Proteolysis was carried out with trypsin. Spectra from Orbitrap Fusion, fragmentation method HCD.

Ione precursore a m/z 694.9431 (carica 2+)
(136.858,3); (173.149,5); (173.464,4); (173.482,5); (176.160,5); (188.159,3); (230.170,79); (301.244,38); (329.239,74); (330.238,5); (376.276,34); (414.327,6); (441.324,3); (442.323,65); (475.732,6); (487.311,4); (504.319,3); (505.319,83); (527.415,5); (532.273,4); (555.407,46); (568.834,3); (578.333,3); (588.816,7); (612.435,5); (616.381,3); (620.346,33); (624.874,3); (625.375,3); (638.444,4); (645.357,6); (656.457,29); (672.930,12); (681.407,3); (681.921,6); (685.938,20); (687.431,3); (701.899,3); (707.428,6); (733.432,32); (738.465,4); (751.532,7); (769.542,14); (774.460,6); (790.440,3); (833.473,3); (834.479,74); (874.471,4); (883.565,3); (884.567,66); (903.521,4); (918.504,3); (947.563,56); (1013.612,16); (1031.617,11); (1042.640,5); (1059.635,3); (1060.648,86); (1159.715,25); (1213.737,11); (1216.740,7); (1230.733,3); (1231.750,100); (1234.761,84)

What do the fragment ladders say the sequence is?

Precursor (2+) at m/z 694.9431: neutral mass 1387.872 Da.

y series, read from the C-terminus, starting from water plus a proton (19.018):
y1 376.276: +357.258 = K(+229.16)
y2 505.319: +129.043 = E
y3 620.346: +115.027 = D
y4 733.432: +113.086 = L/I
y5 834.479: +101.047 = T
y6 947.563: +113.084 = L/I
y7 1060.648: +113.085 = L/I
Remainder from the last y ion to MH+: 328.23 = V with the terminal +229.16

b ladder from the N-terminus, baseline proton = 1.007:
b1 329.239: +328.232 = V with the terminal +229.16
b2 442.323: +113.084 = L/I
b3 555.407: +113.084 = L/I
b4 656.457: +101.050 = T
b5 769.542: +113.085 = L/I
b6 884.567: +115.025 = D
b7 1013.612: +129.045 = E
Between the last b ion and the whole peptide (MH+ - H2O): 357.26 = K(+229.16)

matched_peptide = [TMT6plex]-VLLTLDEK[TMT6plex]; calculated_mass = 1387.869 Da. Note that the steps do not separate L from I.

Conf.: firm
Explained peaks:
- 1060.65: y7
- 505.32: y2
- 230.17: cleaved tag
- 834.48: y5
- 329.24: b1
- 884.57: b6
- 442.32: b2
- 947.56: y6
- 555.41: b3
- 301.24: a1
- 376.28: y1
- 620.35: y3
- 733.43: y4
- 656.46: b4
- 685.94: precursor-H2O++
- 1013.61: b7
- 769.54: b5
- 751.53: b5-H2O
- 414.33: a2
- 527.42: a3
- 1042.64: y7-H2O
- 638.44: b4-H2O
- 487.31: y2-H2O